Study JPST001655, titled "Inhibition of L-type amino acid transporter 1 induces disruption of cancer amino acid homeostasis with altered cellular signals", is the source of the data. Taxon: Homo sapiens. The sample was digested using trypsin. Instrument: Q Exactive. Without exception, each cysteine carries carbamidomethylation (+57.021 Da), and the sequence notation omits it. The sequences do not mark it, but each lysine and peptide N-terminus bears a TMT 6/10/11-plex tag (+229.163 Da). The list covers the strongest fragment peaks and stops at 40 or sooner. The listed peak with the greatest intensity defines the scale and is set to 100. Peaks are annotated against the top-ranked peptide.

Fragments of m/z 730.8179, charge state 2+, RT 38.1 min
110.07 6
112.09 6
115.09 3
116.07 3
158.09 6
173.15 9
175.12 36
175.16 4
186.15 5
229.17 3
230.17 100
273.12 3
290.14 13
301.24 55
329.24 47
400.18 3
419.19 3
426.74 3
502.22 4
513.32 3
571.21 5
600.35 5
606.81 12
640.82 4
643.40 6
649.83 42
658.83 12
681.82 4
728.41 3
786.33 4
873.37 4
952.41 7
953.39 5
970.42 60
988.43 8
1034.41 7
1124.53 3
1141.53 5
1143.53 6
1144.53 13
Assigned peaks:
ion	m/z
y1 +R	175.12
y2 +D	290.14
y3 +E	419.19
b1 +V	329.24
b3 +PS	513.32
b4 +S	600.35
b5 +Q	728.41
y1-NH3	158.09
y2-NH3	273.12
y4-CH4SO	502.22
y9-H3PO4	1034.41
a1	301.24
parent-H3PO4 2+	681.82
internal-PSSQ	400.18
imm. R-NH3	112.09
cleaved tag	230.17
Top hit: VPSSQS[+79.9663]M[+15.9949]EDR, 0.99
Molecular formula: C52[13C]4H95N15[15N]O25PS
Monoisotopic mass: 1459.6217 Da
Precursor mass error: -0.3 ppm
Share of listed intensity explained: 57%
Cleavages seen: 7 of 9
Neutral mass: 1459.621 Da